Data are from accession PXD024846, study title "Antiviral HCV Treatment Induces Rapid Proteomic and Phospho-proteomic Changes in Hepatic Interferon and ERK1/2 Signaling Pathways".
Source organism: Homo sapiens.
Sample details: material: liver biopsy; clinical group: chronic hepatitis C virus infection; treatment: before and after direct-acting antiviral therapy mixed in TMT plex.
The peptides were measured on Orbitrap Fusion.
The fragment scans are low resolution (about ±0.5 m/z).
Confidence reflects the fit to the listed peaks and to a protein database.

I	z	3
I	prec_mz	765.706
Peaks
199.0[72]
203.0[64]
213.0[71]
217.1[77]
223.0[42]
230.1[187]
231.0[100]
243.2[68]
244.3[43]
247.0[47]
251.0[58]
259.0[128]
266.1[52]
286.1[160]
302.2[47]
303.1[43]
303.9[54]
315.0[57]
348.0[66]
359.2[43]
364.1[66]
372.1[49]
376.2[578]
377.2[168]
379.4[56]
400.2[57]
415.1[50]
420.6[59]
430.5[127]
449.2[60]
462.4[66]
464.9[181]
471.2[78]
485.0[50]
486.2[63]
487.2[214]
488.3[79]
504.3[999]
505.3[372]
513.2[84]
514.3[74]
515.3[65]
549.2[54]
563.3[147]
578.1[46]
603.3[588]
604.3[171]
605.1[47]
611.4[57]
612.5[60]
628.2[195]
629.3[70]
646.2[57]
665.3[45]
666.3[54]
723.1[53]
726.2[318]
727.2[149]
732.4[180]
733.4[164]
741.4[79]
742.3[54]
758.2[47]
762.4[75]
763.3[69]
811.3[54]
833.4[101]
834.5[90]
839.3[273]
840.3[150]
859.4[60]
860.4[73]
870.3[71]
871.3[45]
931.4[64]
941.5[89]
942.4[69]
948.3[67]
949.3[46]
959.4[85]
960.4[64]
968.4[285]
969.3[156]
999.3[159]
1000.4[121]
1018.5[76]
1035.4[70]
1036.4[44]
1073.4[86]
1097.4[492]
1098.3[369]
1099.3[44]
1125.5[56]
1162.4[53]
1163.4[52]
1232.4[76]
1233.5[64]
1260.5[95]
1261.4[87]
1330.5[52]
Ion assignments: y1 (376.2) | y2 (504.3) | y3 (603.3) | y3²⁺ (302.2) | y4 (732.4) | y5 (833.4) | y6 (948.3) | y7 (1035.4) | b4 (726.2) | b5 (839.3) | b6 (968.4) | b7 (1097.4) | b7²⁺ (549.2) | b8 (1260.5) | y1-NH3 (359.2) | y2-NH3 (487.2) | y6-NH3 (931.4) | b2-H3PO4 (400.2) | b3-H3PO4 (513.2) | b4-H3PO4 (628.2) | b5-H3PO4 (741.4) | b6-H3PO4 (870.3) | b7-H3PO4 (999.3) | b8-H3PO4 (1162.4) | y1 iso1 (377.2) | y2-NH3 iso1 (488.3) | y2 iso1 (505.3) | y3 iso1 (604.3) | b4-H3PO4 iso1 (629.3) | b4 iso1 (727.2) | b5 iso1 (840.3) | b6-H3PO4 iso1 (871.3) | y6 iso1 (949.3) | b6 iso1 (969.3) | b7-H3PO4 iso1 (1000.4) | y7 iso1 (1036.4) | b7 iso1 (1098.3) | b8 iso1 (1261.4)
Proposed peptide: (tmt)-TS(ph)LDIEEYSDTEVQK(tmt) [likely] / (tmt)-T(ph)SLDIEEYSDTEVQK(tmt) [unlikely]
Same sequence; the site is what is uncertain.
Source protein: Thiopurine S-methyltransferase (TPMT, P51580)
Taxon: Homo sapiens